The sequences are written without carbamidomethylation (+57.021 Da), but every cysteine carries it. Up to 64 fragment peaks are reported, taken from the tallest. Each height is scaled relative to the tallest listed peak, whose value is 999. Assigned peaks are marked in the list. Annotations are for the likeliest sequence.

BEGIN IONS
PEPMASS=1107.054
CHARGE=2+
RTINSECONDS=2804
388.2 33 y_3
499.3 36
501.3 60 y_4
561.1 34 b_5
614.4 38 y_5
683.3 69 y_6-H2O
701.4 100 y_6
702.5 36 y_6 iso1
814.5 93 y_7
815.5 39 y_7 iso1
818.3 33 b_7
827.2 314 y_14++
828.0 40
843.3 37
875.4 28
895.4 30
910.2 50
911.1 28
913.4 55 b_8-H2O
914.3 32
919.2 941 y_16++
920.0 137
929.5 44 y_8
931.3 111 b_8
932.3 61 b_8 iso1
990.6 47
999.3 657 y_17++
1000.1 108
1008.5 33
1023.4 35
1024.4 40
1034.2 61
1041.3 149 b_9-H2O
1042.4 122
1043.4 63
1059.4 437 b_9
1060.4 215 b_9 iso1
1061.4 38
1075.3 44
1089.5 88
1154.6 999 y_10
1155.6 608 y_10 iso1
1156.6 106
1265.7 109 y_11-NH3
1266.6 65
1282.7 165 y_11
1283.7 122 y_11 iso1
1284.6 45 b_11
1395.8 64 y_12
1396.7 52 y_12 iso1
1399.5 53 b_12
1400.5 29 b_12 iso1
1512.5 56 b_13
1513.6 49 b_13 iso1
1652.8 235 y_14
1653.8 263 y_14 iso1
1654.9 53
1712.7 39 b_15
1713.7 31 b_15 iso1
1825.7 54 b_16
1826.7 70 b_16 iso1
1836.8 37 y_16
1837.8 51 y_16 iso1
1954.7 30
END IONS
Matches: {"SECPSPCLQPQDLSLLQIK": "very strong"}
Share of listed intensity explained: 83%; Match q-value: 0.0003; Measured neutral mass: 2212.093 Da; Order not shown by the fragments: S1-E2, P4-S5, P6-C7, P10-Q11, Q17-K19

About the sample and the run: Conditions of this sample: run type: standard; material: synthetic tryptic peptide pool. Recorded with CID fragmentation (instrument: Orbitrap Fusion ETD). Expect fragment mass errors of up to 0.5 m/z. Origin: chemical peptide synthesis.